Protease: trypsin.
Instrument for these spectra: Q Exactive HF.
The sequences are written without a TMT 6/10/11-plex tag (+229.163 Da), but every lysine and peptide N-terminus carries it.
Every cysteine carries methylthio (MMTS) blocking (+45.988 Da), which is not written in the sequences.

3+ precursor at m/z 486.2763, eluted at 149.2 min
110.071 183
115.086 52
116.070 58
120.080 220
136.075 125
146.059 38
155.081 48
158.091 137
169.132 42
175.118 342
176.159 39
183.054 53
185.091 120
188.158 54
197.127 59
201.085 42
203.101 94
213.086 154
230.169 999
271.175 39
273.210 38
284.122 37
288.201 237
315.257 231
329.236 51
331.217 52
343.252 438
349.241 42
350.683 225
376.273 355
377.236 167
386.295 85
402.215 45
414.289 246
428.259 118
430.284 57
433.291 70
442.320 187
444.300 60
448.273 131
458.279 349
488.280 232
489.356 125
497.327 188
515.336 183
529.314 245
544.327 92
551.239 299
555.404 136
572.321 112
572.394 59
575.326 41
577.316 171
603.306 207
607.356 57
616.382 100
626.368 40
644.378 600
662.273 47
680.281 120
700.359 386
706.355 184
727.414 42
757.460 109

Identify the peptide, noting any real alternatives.
LATELPDAELR
Confidence: 0.99
Other possibilities: none

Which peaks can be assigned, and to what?
y1-NH3 158.091, y1 175.118, intact tag 230.169, y2-NH3 271.175, int PDA 284.122, y2 288.201, a1 315.257, b1 343.252, y6++ 350.683, a2 386.295, b2 414.289, y4 488.280, b3-H2O 497.327, b3 515.336, y5 603.306, a4 616.382, b4-H2O 626.368, b4 644.378, y6 700.359, b5 757.460